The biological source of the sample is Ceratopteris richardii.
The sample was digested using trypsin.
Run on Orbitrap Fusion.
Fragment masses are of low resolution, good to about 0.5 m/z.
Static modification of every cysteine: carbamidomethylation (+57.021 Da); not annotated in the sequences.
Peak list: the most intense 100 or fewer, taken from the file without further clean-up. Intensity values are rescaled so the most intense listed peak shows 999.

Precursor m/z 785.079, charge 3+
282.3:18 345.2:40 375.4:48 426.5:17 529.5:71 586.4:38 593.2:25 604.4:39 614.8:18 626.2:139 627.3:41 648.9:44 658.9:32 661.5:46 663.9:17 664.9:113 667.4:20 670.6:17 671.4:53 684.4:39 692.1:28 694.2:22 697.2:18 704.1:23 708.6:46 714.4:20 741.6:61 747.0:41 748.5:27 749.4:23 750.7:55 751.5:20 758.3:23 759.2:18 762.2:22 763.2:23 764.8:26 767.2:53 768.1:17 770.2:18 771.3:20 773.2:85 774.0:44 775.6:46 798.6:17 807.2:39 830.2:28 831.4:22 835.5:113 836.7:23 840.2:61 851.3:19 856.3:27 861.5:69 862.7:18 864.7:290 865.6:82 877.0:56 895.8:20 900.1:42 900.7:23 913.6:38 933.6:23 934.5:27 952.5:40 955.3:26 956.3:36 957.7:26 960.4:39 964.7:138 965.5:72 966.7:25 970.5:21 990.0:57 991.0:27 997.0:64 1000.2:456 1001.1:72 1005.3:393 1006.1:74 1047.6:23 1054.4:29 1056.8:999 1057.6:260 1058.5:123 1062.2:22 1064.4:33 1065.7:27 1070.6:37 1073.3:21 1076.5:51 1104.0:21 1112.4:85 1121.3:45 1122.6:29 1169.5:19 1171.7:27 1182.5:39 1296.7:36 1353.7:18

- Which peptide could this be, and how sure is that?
  VNMPPSPPGFSANPVIM[Oxidation]LLDLK, 0.99

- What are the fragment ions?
  b_3 345.2, b_6 626.2, b_6 isotope 627.3, y_7 861.5, y_7 isotope 862.7, y_16++ 864.7, y_8 960.4, y_19++ 1005.3, y_20++ 1070.6, y_10 1171.7, b_12 1182.5, b_13 1296.7